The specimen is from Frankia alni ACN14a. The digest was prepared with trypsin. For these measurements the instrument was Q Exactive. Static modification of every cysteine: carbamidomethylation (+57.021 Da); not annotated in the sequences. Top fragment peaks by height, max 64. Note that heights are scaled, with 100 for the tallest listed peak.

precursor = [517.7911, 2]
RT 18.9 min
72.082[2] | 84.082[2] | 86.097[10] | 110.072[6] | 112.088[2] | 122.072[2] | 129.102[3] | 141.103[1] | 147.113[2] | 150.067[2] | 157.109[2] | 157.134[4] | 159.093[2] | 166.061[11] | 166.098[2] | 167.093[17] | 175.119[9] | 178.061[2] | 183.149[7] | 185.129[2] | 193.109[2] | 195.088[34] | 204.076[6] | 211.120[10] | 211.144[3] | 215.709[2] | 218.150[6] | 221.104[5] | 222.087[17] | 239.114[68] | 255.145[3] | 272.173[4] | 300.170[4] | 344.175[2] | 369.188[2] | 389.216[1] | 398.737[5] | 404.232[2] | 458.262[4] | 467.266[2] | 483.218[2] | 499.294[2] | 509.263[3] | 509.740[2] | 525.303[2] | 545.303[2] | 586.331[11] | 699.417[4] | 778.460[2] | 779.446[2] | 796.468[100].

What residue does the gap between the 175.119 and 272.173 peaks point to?
Spacing 97.054 -> proline (P), residue mass 97.053.

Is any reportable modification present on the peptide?
No modification to report.

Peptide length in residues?
A total of 9 residues.

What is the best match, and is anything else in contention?
THPISINPR (almost certain)

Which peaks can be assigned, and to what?
immonium L/I 86.097, immonium H 110.072, immonium R-NH3 112.088, y_1-H2O 157.109, y_1 175.119, int. PI-CO 183.149, a_2 211.120, int. PI 211.144, b_2-H2O 221.104, b_2 239.114, y_2-NH3 255.145, y_2 272.173, y_3-NH3 369.188, y_7^2 398.737, y_8-H2O^2 458.262, y_8^2 467.266, y_4 499.294, int. PISIN 525.303, y_5 586.331, y_6 699.417, y_7-H2O 778.460, y_7-NH3 779.446, y_7 796.468

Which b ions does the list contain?
b2.

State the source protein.
Uncharacterized protein (FRAAL6236, Q0RCG5), residues 201 to 209.

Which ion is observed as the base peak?
The annotation at m/z 796.468 is y_7, which stands for the last 7 residues (PISINPR), charge 1+.